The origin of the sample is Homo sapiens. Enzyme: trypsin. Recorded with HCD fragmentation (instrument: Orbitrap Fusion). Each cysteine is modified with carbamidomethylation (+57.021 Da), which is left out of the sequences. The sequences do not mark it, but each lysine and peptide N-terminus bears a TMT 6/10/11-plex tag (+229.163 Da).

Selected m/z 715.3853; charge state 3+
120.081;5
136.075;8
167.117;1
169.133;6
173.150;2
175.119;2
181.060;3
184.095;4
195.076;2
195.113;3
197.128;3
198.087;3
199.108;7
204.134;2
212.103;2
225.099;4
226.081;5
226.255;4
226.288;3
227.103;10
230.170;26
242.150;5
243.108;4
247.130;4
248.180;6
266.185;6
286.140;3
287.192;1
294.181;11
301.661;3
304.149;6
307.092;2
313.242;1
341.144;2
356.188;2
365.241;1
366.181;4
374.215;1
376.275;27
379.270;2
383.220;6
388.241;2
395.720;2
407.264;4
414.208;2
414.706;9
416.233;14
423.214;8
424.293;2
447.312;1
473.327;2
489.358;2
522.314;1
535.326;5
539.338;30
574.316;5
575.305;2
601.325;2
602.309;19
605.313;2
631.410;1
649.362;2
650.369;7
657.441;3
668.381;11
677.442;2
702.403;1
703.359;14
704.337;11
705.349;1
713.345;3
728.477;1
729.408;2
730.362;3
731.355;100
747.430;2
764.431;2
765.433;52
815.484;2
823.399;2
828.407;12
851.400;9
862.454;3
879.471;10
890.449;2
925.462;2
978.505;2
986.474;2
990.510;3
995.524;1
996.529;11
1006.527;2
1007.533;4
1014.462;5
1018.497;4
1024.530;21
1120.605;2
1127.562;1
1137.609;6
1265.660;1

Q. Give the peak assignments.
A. 376.275 -> y1; 539.338 -> y2; 668.381 -> y3; 765.433 -> y4; 383.220 -> y4++; 879.471 -> y5; 1007.533 -> y6; 287.192 -> b1; 416.233 -> b2; 602.309 -> b3; 731.355 -> b4; 828.407 -> b5; 925.462 -> b6; 1024.530 -> b7; 1137.609 -> b8; 1265.660 -> b9; 522.314 -> y2-NH3; 650.369 -> y3-H2O; 374.215 -> y4-H2O++; 862.454 -> y5-NH3; 990.510 -> y6-NH3; 713.345 -> b4-H2O; 388.241 -> a2; 574.316 -> a3; 703.359 -> a4; 996.529 -> a7; 167.117 -> PP-CO internal; 169.133 -> PV-CO internal; 195.113 -> PP internal; 197.128 -> PV internal; 199.108 -> EP-CO internal; 212.103 -> NP internal; 227.103 -> EP internal; 242.150 -> IQ internal; 243.108 -> QN internal; 294.181 -> PPV internal; 341.144 -> NPE internal; 407.264 -> PPVI internal; 535.326 -> PPVIQ internal; 649.362 -> PPVIQN internal; 136.075 -> immonium Y; 230.170 -> intact tag

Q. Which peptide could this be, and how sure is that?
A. GEWEPPVIQNPEYK
Est. probability: 99%

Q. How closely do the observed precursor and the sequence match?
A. A theoretical m/z of 715.3858 puts the error at -0.7 ppm.